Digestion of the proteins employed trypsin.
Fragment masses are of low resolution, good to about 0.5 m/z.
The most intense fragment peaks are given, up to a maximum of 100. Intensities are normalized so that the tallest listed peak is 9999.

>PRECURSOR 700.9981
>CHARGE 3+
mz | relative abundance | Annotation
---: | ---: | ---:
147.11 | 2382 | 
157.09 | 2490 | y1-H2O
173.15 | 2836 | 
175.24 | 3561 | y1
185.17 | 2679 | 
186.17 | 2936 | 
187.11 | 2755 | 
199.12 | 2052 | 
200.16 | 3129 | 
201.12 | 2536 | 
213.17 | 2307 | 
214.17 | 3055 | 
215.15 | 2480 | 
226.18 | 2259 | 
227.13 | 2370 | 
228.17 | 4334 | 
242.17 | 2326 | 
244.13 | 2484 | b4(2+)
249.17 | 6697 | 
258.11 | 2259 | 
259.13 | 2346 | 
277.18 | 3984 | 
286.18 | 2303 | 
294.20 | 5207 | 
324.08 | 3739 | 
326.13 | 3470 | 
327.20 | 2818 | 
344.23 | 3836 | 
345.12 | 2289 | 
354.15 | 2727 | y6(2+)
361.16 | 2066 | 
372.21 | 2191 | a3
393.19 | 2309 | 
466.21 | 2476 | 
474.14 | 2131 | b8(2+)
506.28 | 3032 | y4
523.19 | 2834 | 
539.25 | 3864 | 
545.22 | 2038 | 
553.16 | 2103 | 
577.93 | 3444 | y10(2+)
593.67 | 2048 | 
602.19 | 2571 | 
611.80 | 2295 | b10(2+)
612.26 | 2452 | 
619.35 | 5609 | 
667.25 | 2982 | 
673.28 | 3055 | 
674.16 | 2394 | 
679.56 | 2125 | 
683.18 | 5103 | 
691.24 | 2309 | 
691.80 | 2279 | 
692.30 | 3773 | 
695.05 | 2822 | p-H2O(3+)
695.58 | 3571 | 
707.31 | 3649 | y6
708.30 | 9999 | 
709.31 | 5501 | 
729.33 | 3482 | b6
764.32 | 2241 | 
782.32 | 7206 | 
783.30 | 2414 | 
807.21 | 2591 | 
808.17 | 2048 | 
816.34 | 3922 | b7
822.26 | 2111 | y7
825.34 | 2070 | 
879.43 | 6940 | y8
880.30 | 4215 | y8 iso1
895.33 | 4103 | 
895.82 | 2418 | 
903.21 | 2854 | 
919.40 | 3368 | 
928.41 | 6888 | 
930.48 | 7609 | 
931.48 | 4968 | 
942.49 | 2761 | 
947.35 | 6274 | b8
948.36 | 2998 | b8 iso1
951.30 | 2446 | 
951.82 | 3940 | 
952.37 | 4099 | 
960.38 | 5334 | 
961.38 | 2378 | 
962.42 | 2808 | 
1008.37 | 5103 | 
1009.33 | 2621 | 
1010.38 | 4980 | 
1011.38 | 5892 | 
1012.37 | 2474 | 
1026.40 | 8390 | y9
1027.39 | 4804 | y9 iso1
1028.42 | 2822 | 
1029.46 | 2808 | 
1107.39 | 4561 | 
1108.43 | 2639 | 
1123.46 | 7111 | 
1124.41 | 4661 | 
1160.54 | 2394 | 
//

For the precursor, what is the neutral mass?
It comes to 2099.972 Da, via (m/z − 1.00728) × 3.

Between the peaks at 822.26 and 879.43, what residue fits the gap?
Delta = 57.17; match: glycine (G) (residue mass 57.02).

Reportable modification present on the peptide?
Negative.

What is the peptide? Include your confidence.
RQDSLESMKFGDSNTVMR
Conf.: confident
Other possibilities: none

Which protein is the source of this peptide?
Desmoplakin (DSP, P15924), residues 908 to 925.